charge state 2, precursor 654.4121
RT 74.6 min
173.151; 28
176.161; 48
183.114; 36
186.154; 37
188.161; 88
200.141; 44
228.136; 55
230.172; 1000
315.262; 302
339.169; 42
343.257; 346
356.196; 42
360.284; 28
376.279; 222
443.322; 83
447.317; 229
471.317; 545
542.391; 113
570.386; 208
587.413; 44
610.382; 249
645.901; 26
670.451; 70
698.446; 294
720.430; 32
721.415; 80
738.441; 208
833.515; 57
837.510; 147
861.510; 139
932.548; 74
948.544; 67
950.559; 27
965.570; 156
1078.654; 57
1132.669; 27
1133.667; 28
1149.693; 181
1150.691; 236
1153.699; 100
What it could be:
1. (+229.16)-IQVQYAK(+229.16) | secure, 99%
Chemical formula: C55[13C]8H104N12[15N]2O15
Theoretical neutral mass: 1306.8015 Da
Precursor error: +6.2 ppm
Matched intensity: 83%
Taxon: Desulfitobacterium hafniense
Neutral mass: 1306.810 Da
Ions assigned: {"376.279": "y1", "447.317": "y2", "610.382": "y3", "738.441": "y4", "837.510": "y5", "965.570": "y6", "343.257": "b1", "471.317": "b2", "570.386": "b3", "698.446": "b4", "861.510": "b5", "932.548": "b6", "720.430": "y4-H2O", "721.415": "y4-NH3", "948.544": "y6-NH3", "315.262": "a1", "443.322": "a2", "542.391": "a3", "670.451": "a4", "833.515": "a5", "645.901": "p-NH3²⁺", "200.141": "internal QV-CO", "228.136": "internal QV", "356.196": "internal QVQ", "230.172": "tag ion"}

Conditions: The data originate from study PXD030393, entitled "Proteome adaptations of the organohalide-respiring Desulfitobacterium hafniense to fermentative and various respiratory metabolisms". Sample from Desulfitobacterium hafniense DCB-2. Enzyme used for proteolysis: trypsin. The mass spectrometer used was Orbitrap Fusion Lumos, with HCD as the fragmentation method.